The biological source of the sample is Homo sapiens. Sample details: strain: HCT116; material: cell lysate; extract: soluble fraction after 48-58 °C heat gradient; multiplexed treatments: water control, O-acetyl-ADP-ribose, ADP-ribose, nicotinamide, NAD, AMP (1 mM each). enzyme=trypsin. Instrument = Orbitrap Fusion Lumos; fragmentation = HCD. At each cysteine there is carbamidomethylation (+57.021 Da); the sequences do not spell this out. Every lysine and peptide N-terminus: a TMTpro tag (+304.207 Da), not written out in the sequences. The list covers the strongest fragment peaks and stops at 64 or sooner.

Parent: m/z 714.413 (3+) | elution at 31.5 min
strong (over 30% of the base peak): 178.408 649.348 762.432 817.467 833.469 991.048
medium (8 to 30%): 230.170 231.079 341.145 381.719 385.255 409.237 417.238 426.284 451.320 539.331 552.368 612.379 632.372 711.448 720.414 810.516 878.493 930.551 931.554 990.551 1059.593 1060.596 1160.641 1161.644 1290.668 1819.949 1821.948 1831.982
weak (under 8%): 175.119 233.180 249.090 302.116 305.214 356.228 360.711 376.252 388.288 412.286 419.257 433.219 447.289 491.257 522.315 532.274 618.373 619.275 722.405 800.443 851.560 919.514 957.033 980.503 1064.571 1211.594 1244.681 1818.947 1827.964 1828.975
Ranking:
1) NKPEWYYTK, probability 0.90
Mods: only the fixed ones
Calculated mass: 2140.2139 Da
Intensity explained: 13%
Bond coverage: 6 of 8
Order not fixed by the main ion series: P3-E4
Assigned peaks: whole tag = 305.214 | b1 = 419.257 | b2^2 = 426.284 | y1 = 451.320 | b4^2 = 539.331 | y2 = 552.368 | b5^2 = 632.372 | b2 = 851.560 | y4 = 878.493 | y5 = 1064.571 | y7 = 1290.668
Probably mixed in: AASDIAM[Oxidation]TELPPTHPIR [z=3] - y1 = 175.119 | y3 = 385.255 | b2 = 447.289 | y4 = 522.315 | b4 = 649.348 | y6 = 720.414 | b5 = 762.432 | y7 = 817.467 | b6 = 833.469 | y8 = 930.551 | b7 = 980.503 | y9 = 1059.593 | y10 = 1160.641